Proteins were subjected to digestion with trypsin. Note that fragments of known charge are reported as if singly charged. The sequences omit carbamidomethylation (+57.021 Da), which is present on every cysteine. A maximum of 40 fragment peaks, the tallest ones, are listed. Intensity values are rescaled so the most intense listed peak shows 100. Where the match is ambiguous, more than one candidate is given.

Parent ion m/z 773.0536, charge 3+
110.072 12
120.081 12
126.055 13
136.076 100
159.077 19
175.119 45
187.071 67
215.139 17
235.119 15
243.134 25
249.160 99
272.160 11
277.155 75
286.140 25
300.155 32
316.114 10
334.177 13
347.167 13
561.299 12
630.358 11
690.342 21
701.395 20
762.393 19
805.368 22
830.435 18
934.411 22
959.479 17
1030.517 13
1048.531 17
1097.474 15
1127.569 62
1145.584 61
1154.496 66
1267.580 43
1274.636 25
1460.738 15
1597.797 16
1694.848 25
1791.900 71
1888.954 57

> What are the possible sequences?
GEIEPPPHSVFPAEEAQEVVR
How sure: 0.99

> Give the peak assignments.
110.072: imm(H) | 120.081: imm(F) | 159.077: a2+ | 175.119: y1+ | 187.071: b2+ | 215.139: internal EI-CO | 235.119: internal PH | 243.134: internal EI | 272.160: a3+ | 300.155: b3+ | 334.177: internal SVF | 630.358: y5+ | 701.395: y6+ | 830.435: y7+ | 959.479: y8+ | 1030.517: y9+ | 1127.569: y10+ | 1274.636: y11+ | 1460.738: y13+ | 1597.797: y14+ | 1694.848: y15+ | 1791.900: y16+ | 1888.954: y17+